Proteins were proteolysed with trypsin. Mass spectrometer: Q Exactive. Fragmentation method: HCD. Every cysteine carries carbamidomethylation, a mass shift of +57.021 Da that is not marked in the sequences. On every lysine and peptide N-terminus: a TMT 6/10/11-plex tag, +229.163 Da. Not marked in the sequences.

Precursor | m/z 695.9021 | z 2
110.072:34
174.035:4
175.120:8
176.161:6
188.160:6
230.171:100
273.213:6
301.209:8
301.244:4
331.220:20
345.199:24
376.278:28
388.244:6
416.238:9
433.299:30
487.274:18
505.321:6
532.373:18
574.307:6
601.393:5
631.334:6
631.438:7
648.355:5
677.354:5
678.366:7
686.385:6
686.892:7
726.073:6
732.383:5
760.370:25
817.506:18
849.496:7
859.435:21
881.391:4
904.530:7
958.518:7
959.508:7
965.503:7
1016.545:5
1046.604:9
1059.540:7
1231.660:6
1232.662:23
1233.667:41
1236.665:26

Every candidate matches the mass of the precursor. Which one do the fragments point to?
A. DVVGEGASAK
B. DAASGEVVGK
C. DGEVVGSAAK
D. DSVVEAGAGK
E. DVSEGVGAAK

Which one? B, DAASGEVVGK. b and y ions matched in the spectrum: 3 for A, 15 for B, 3 for C, 5 for D and 3 for E.

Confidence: very strong, 99%
Assignments:
230.171  cleaved tag
345.199  b1
376.278  y1
388.244  a2
416.238  b2
433.299  y2
487.274  b3
532.373  y3
574.307  b4
631.334  b5
631.438  y4
686.892  prec-H2O++
760.370  b6
817.506  y6
859.435  b7
904.530  y7
958.518  b8
1046.604  y9